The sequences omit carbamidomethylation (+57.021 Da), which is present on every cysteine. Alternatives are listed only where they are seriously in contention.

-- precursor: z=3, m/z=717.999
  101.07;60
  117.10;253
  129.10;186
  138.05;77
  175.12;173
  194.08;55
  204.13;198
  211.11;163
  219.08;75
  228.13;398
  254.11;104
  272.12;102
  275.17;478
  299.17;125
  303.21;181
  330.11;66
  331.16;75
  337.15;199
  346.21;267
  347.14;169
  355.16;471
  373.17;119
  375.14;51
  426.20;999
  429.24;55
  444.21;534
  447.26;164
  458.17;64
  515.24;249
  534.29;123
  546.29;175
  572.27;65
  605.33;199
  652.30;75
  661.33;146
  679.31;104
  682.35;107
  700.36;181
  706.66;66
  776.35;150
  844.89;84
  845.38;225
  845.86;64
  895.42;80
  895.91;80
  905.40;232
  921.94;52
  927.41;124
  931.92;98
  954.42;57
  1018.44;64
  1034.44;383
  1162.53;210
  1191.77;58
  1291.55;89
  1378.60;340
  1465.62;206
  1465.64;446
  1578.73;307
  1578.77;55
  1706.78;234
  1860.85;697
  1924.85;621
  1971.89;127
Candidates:
#1 VQAM(+15.99)QISSEKEEDDNEKR: 99%
Chemical formula: C85H142N26O37S | Monoisotopic mass: 2150.9750 Da | Explained intensity: 46% | Bonds covered: 14 of 17 | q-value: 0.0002 | Observed mass: 2150.975 Da
Assignments:
  101.07;60 <immonium Q>
  117.10;253 <none>
  129.10;186 <none>
  138.05;77 <none>
  175.12;173 <y1>
  194.08;55 <none>
  204.13;198 <none>
  211.11;163 <b2-NH3>
  219.08;75 <none>
  228.13;398 <b2>
  254.11;104 <none>
  272.12;102 <none>
  275.17;478 <none>
  299.17;125 <b3>
  303.21;181 <y2>
  330.11;66 <none>
  331.16;75 <none>
  337.15;199 <none>
  346.21;267 <none>
  347.14;169 <int. QAM(+15.99)>
  355.16;471 <none>
  373.17;119 <none>
  375.14;51 <none>
  426.20;999 <none>
  429.24;55 <none>
  444.21;534 <none>
  447.26;164 <none>
  458.17;64 <none>
  515.24;249 <none>
  534.29;123 <none>
  546.29;175 <y4>
  572.27;65 <none>
  605.33;199 <none>
  652.30;75 <none>
  661.33;146 <y5>
  679.31;104 <none>
  682.35;107 <none>
  700.36;181 <none>
  706.66;66 <none>
  776.35;150 <y6>
  844.89;84 <y14-H2O^2>
  845.38;225 <y14-NH3^2>
  845.86;64 <none>
  895.42;80 <none>
  895.91;80 <none>
  905.40;232 <y7>
  921.94;52 <none>
  927.41;124 <y15^2>
  931.92;98 <none>
  954.42;57 <y16-NH3^2>
  1018.44;64 <y17-NH3^2>
  1034.44;383 <y8>
  1162.53;210 <y9>
  1191.77;58 <none>
  1291.55;89 <none>
  1378.60;340 <y11>
  1465.62;206 <none>
  1465.64;446 <y12>
  1578.73;307 <y13>
  1578.77;55 <none>
  1706.78;234 <y14>
  1860.85;697 <y16-CH4SO>
  1924.85;621 <y16>
  1971.89;127 <none>

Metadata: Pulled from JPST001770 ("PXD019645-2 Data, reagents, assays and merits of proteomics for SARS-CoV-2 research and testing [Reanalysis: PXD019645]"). Digested with trypsin. For these measurements the instrument was Orbitrap Fusion Lumos.